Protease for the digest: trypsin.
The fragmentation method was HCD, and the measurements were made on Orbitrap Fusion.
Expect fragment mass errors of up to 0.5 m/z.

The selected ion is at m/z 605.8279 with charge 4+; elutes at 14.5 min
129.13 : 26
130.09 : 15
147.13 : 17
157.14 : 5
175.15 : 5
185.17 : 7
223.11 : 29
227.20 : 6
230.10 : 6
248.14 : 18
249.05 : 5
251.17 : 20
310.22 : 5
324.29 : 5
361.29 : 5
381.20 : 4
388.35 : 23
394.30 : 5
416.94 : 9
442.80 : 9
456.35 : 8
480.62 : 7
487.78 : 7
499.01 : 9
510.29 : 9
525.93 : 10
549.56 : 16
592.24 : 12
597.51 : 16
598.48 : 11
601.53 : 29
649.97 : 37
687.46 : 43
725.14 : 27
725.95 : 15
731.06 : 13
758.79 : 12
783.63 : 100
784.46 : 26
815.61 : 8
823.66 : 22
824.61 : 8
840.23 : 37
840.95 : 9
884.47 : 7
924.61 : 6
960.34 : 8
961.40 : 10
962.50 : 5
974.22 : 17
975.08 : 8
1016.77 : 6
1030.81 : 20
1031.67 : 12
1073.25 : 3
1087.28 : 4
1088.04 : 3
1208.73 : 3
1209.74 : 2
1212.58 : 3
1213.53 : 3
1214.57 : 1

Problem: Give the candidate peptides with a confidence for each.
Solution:
1) SRHEHKGQHDPDRPIGVLLTK - 0.99

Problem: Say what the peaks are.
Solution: 687.46 b18^3 | 840.23 y8 | 649.97 b17^3 | 601.53 p-18^4 | 725.14 b19^3 | 129.13 y1-18 | 388.35 b6^2 | 823.66 y15^2 | 1030.81 b18^2 | 248.14 y2 | 147.13 y1 | 974.22 b17^2 | 549.56 y15^3 or b9^2 | 731.06 y13^2 | 758.79 b20^3 | 510.29 b4 | 499.01 y9^2 | 416.94 b7^2 | 960.34 b8 | 456.35 y4-18 | 487.78 y13^3 | 924.61 b16^2 | 230.10 y2-18 | 227.20 b2-17 | 361.29 y3 | 324.29 b5^2 | 1087.28 b19^2 | 381.20 b3 | 1212.58 b10 | 1208.73 y11 | 1209.74 y11+i

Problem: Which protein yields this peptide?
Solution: Tight junction protein 2 (Tjp2, Q9Z0U1), residues 272 to 292.